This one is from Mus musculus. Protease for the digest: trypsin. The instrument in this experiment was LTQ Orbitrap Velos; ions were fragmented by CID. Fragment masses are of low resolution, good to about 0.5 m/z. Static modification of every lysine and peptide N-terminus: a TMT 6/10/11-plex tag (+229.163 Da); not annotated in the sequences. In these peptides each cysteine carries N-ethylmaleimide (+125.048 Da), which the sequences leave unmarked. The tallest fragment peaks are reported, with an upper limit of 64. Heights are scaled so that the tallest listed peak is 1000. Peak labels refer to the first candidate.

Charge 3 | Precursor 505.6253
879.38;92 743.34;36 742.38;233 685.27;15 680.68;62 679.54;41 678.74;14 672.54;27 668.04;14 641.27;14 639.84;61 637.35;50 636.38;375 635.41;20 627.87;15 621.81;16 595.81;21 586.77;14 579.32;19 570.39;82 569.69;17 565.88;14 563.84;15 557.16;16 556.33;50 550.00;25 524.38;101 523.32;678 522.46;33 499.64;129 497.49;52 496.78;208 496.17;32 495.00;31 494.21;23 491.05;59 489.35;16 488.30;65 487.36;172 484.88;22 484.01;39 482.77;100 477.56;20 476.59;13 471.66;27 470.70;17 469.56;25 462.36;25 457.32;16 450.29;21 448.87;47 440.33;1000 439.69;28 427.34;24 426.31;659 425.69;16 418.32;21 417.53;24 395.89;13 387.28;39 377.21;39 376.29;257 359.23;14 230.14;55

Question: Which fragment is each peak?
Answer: 376.29 [y1], 523.32 [y2], 636.38 [y3], 387.28 [y4²⁺], 742.38 [b4], 879.38 [b5], 440.33 [b5²⁺], 496.78 [b6²⁺], 570.39 [b7²⁺], 499.64 [parent-H2O³⁺], 377.21 [y1+i], 524.38 [y2+i], 637.35 [y3+i], 743.34 [b4+i]

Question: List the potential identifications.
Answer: INCGHLFK
Confidence: confident
Not ruled out: none found

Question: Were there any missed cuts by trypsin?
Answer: None were missed.

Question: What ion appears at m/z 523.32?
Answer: m/z 523.32 is due to y2, that is, the last 2 residues (FK), charge 1+.